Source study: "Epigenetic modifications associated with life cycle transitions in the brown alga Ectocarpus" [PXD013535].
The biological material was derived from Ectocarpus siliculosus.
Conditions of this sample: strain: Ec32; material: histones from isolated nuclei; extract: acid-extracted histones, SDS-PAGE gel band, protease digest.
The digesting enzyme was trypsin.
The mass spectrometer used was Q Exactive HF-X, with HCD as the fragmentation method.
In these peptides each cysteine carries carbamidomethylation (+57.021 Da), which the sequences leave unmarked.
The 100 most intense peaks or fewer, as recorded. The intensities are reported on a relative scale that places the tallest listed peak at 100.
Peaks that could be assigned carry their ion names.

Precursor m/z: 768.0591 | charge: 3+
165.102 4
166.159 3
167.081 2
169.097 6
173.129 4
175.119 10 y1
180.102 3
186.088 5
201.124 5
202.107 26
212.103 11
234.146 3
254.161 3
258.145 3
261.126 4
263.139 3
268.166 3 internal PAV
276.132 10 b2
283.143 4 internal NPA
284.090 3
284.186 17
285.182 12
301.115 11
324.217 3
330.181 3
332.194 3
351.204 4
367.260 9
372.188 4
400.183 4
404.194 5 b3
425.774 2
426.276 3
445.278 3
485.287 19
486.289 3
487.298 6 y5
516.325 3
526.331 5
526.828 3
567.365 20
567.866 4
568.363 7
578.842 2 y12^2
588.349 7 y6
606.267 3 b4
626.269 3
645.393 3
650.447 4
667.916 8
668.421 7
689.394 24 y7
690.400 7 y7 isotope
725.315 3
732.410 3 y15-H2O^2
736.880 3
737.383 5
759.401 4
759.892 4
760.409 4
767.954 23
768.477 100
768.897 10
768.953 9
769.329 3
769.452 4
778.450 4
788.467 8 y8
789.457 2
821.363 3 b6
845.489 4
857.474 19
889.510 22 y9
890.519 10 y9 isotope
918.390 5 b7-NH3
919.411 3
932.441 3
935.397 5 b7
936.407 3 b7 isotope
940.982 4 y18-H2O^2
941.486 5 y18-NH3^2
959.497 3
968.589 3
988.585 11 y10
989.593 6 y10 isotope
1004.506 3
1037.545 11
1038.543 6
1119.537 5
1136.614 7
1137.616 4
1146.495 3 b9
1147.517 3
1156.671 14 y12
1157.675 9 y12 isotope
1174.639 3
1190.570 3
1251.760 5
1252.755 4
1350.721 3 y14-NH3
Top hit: FQQW(ox)SQNPNPAVTVTTGIAAR
Chance of being right: 0.90
Modifications: oxidation on W4
Elemental formula: C101H156N30O32
Theoretical neutral mass: 2301.1502 Da
Precursor error: +2.3 ppm
Neutral mass: 2301.155 Da
Stretches of unproven order: F1-Q2, S5-Q6, P8-N9, P10-A11, G17-A20